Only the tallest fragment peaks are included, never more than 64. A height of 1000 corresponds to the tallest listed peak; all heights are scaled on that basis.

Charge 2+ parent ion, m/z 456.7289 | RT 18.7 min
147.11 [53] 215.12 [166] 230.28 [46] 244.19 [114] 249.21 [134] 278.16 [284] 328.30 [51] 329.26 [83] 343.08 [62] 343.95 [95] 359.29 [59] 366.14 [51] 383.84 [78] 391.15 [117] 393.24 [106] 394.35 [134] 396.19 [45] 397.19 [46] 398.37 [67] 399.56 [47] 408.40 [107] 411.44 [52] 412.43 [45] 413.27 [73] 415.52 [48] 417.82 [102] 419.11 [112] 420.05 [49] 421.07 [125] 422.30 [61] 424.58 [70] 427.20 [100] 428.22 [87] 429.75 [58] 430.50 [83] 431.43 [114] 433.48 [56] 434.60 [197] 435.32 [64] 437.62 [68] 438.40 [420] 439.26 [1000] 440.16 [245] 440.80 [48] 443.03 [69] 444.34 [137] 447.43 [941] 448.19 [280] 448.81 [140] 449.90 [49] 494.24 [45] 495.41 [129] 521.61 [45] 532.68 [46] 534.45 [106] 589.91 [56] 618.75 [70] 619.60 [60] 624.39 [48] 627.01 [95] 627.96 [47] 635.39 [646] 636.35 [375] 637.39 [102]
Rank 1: YIKDDMK, probability 85%; else something else, probability 15%
Calculated mass: 911.4423 Da | Error: +1.1 ppm | Bonds covered: 4 of 6 | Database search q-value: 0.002 | Neutral mass: 911.443 Da | Stretches of unproven order: Y1-I2, K3-D4
What each peak is: 147.11 (y1); 278.16 (y2); 393.24 (y3); 636.35 (y5); 635.39 (b5); 249.21 (a2); 447.43 (p-H2O++); 637.39 (y5 isotope)

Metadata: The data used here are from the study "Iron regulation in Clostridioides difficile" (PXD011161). Sampled organism(s): Clostridioides difficile 050-P50-2011. Experimental condition: material: cells (cytoplasmic proteome); genotype: wild type; treatment: high iron; dose: 15 µM iron; time: exponential growth phase; medium: Clostridium difficile minimal medium (CDMM). The digesting enzyme was trypsin. Note that the data were acquired on LTQ Orbitrap Elite with CID fragmentation. Fragment tolerance: 0.5 m/z.